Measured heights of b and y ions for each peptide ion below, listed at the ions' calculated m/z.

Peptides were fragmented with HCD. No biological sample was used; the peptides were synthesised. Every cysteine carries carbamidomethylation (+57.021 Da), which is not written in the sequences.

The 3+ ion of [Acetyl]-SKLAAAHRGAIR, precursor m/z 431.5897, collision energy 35
175.1190 / 280 y1;
258.1448 / 40 b2;
286.6850 / 20 y5++;
288.2030 / 10 y2;
355.2144 / 50 y6++;
371.2289 / 50 b3;
390.7330 / 70 y7++;
416.2616 / 120 y4;
426.2516 / 210 y8++;
461.7701 / 980 y9++;
513.3031 / 10 b5;
518.3121 / 1000 y10++;
582.3596 / 80 y11++

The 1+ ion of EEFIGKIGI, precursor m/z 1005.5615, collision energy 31
132.1019 / 10 y1;
259.0925 / 560 b2;
302.2074 / 60 y3;
406.1609 / 1000 b3;
430.3024 / 210 y4;
487.3239 / 390 y5;
519.2449 / 210 b4;
576.2664 / 140 b5;
600.4079 / 60 y6;
704.3614 / 150 b6;
747.4763 / 70 y7;
817.4454 / 700 b7;
874.4669 / 170 b8

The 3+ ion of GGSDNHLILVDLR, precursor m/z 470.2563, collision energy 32
115.0502 / 90 b2;
175.1190 / 120 y1;
288.2030 / 1000 y2;
403.2299 / 220 y3;
502.2984 / 240 y4;
546.8298 / 40 y9++;
568.2110 / 30 b6;
604.3433 / 40 y10++;
615.3824 / 390 y5;
647.8593 / 60 y11++;
681.2951 / 110 b7;
728.4665 / 190 y6;
794.3792 / 90 b8;
841.5505 / 90 y7

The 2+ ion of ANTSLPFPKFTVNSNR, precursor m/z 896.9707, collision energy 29
175.1190 / 20 y1;
186.0873 / 30 b2;
287.1350 / 80 b3;
374.1670 / 140 b4;
487.2511 / 80 b5;
490.2368 / 40 y4;
531.7881 / 200 y9++;
653.8488 / 510 y11++;
690.3529 / 100 y6;
710.3908 / 70 y12++;
753.9068 / 70 y13++;
804.4307 / 70 y14++;
837.4213 / 100 y7;
1062.5691 / 380 y9;
1103.5884 / 30 b10;
1209.6375 / 60 y10;
1303.7045 / 20 b12;
1306.6902 / 1000 y11;
1419.7743 / 20 y12

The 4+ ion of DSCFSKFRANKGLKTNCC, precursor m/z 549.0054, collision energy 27
179.0485 / 930 y1;
203.0663 / 140 b2;
339.0791 / 110 y2;
363.0969 / 40 b3;
466.8910 / 20 b12+++;
504.5856 / 40 b13+++;
547.2839 / 80 b14+++;
561.9521 / 70 y14+++;
580.9665 / 60 b15+++;
610.9749 / 380 y15+++;
618.9808 / 290 b16+++;
664.3185 / 590 y16+++;
671.3221 / 140 b11++;
672.3244 / 1000 b17+++;
682.2647 / 50 y5;
693.3292 / 70 y17+++;
734.8610 / 50 y12++;
852.3702 / 30 y7

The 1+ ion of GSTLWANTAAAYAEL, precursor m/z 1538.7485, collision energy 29
359.1925 / 467 b4;
545.2719 / 522 b5;
616.3090 / 685 b6;
809.4039 / 402 y8;
831.3995 / 707 b8;
902.4366 / 946 b9;
973.4738 / 913 b10;
1044.5109 / 1000 b11;
1207.5742 / 826 b12

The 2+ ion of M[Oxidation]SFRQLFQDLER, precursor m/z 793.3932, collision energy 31
175.1190 / 500 y1;
417.2456 / 1000 y3;
585.2740 / 125 b9++;
807.3995 / 250 y6;
1048.5422 / 125 y8;
1169.5408 / 375 b9

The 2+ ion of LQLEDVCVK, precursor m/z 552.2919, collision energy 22
147.1128 / 30 y1;
242.1499 / 640 b2;
355.2340 / 100 b3;
406.2119 / 40 y3;
431.7206 / 10 y7++;
484.2766 / 20 b4;
495.7499 / 120 y8++;
505.2803 / 40 y4;
599.3035 / 10 b5;
620.3073 / 80 y5;
749.3498 / 250 y6;
862.4339 / 1000 y7;
957.4710 / 10 b8;
990.4924 / 30 y8